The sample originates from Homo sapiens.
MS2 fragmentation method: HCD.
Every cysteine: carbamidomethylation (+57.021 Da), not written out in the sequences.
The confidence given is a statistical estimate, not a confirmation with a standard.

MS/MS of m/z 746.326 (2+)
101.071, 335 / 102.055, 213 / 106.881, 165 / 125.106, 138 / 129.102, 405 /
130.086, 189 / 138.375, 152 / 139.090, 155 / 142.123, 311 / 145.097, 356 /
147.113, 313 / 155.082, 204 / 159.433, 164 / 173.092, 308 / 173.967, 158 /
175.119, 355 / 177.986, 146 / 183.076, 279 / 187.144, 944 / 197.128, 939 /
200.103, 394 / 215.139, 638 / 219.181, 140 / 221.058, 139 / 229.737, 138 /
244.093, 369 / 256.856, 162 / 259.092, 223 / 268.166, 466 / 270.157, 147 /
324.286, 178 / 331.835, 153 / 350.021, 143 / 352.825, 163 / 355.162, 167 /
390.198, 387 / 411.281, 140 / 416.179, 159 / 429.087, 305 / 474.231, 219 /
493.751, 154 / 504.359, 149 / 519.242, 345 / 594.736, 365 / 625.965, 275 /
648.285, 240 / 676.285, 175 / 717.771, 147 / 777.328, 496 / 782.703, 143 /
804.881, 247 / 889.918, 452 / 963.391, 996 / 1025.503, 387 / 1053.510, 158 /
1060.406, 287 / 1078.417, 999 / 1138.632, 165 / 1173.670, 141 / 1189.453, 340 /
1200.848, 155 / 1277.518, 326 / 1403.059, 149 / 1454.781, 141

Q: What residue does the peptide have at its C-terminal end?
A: Lysine (K)

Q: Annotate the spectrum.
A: 101.071 -> imm Q; 102.055 -> imm E; 129.102 -> y1-H2O; 130.086 -> y1-NH3; 145.097 -> int. TA-CO; 147.113 -> y1; 155.082 -> int. TA-H2O; 173.092 -> int. TA; 187.144 -> a2; 197.128 -> b2-H2O; 200.103 -> int. AQ; 215.139 -> b2; 244.093 -> int. QD; 259.092 -> int. EE; 268.166 -> b3-H2O; 390.198 -> y3; 416.179 -> int. TAQD; 519.242 -> y4; 594.736 -> y10-H2O++; 648.285 -> y5; 777.328 -> y6; 963.391 -> y8; 1060.406 -> y9-H2O; 1078.417 -> y9; 1189.453 -> y10-NH3; 1277.518 -> y11

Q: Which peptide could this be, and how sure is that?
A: LTAQDGEEEENEK (confidence 99%)

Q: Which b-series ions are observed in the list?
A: b2.

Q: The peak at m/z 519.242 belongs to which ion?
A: The peak at m/z 519.242 is the ion y4, which here means the last 4 residues (ENEK), charge 1+.